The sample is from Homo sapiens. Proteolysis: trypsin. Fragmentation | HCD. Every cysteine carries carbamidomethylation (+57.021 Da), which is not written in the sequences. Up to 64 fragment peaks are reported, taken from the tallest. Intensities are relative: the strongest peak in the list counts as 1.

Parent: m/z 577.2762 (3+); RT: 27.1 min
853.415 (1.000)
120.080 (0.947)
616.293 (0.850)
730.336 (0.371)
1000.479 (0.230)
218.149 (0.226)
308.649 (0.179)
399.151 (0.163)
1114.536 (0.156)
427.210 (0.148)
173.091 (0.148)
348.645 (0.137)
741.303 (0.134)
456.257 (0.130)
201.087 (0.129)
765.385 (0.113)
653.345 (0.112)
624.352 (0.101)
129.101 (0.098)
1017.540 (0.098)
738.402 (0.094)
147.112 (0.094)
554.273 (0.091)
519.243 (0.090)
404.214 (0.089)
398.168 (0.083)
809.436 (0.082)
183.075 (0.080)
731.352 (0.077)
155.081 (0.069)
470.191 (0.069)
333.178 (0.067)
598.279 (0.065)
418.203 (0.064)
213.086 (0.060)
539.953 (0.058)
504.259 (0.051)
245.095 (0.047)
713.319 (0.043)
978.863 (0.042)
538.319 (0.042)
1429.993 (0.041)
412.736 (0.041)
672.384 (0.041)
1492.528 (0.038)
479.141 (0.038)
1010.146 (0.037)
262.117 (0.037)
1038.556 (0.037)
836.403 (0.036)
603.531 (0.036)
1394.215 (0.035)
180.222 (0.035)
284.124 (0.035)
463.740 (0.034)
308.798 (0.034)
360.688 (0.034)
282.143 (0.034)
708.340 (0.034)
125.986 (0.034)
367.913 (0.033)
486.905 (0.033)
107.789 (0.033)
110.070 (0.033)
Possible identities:
- [+42.0106]-GTVRPANDFNPDADAK | high
Modifications: acetylation on the N-terminus
Theoretical neutral mass: 1728.8067 Da
Organism: Homo sapiens
Measured neutral mass: 1728.807 Da
Ion assignments:
853.415 (1.000) (b8)
120.080 (0.947) (F immonium)
616.293 (0.850) (y6)
730.336 (0.371) (y7)
1000.479 (0.230) (b9)
218.149 (0.226) (y2)
308.649 (0.179) (y6^2+)
399.151 (0.163) (internal PDAD)
1114.536 (0.156) (b10)
427.210 (0.148) (b8^2+)
173.091 (0.148) (a2)
348.645 (0.137) (none)
741.303 (0.134) (none)
456.257 (0.130) (b4)
201.087 (0.129) (b2)
765.385 (0.113) (y14^2+)
653.345 (0.112) (none)
624.352 (0.101) (b6)
129.101 (0.098) (y1-H2O)
1017.540 (0.098) (none)
738.402 (0.094) (b7)
147.112 (0.094) (y1)
554.273 (0.091) (none)
519.243 (0.090) (y5)
404.214 (0.089) (y4)
398.168 (0.083) (internal PAND)
809.436 (0.082) (none)
183.075 (0.080) (b2-H2O)
731.352 (0.077) (none)
155.081 (0.069) (none)
470.191 (0.069) (internal PDADA)
333.178 (0.067) (y3)
598.279 (0.065) (y6-H2O)
418.203 (0.064) (b8-H2O^2+)
213.086 (0.060) (internal PD)
539.953 (0.058) (none)
504.259 (0.051) (none)
245.095 (0.047) (none)
713.319 (0.043) (y7-NH3)
978.863 (0.042) (none)
538.319 (0.042) (none)
1429.993 (0.041) (none)
412.736 (0.041) (none)
672.384 (0.041) (none)
1492.528 (0.038) (none)
479.141 (0.038) (none)
1010.146 (0.037) (none)
262.117 (0.037) (internal FN)
1038.556 (0.037) (none)
836.403 (0.036) (b8-NH3)
603.531 (0.036) (none)
1394.215 (0.035) (none)
180.222 (0.035) (none)
284.124 (0.035) (internal PDA)
463.740 (0.034) (none)
308.798 (0.034) (none)
360.688 (0.034) (b7-H2O^2+)
282.143 (0.034) (b3-H2O)
708.340 (0.034) (none)
125.986 (0.034) (none)
367.913 (0.033) (none)
486.905 (0.033) (none)
107.789 (0.033) (none)
110.070 (0.033) (none)